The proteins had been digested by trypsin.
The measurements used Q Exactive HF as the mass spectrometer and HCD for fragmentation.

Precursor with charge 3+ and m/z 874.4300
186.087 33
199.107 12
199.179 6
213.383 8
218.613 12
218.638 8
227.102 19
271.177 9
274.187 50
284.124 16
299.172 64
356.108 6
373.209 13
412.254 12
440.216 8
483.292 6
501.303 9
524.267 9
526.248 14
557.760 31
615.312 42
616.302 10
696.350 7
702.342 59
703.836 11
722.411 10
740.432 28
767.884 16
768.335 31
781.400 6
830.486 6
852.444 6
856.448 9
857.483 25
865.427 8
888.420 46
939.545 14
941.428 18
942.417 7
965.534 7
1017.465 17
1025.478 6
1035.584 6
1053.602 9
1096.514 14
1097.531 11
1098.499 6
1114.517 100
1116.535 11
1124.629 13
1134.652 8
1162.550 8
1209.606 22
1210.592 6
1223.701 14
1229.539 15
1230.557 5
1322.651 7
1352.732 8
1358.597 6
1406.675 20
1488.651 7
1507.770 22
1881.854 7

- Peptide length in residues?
  Length: 23 residues.

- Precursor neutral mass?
  By the relation M = (m/z − 1.00728) × 3, M is 2620.268 Da.

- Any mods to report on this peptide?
  Nope.

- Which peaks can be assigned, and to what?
  186.087	b2
199.107	internal PT
227.102	internal EP
271.177	a3
274.187	y2
299.172	b3
412.254	b4
483.292	b5
557.760	y9^2
615.312	y5
702.342	y6
740.432	b7
888.420	y7
941.428	y16^2
1017.465	y8
1035.584	b10
1096.514	y9-18
1114.517	y9
1134.652	b11
1209.606	y21-18^2
1229.539	y10
1358.597	y11
1507.770	b14
1881.854	y16

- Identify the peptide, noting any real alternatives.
  NAIIAKEPPTVEEDPEWSPEDVR
Confidence: almost certain
Alternatives: none

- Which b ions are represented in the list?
  b2, b3, b4, b5, b7, b10, b11 and b14.

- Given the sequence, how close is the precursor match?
  The error is +1.0 ppm relative to the theoretical m/z of 874.4292.

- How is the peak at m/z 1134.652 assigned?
  The ion at m/z 1134.652 is b11, corresponding to the first 11 residues (NAIIAKEPPTV), charge 1+.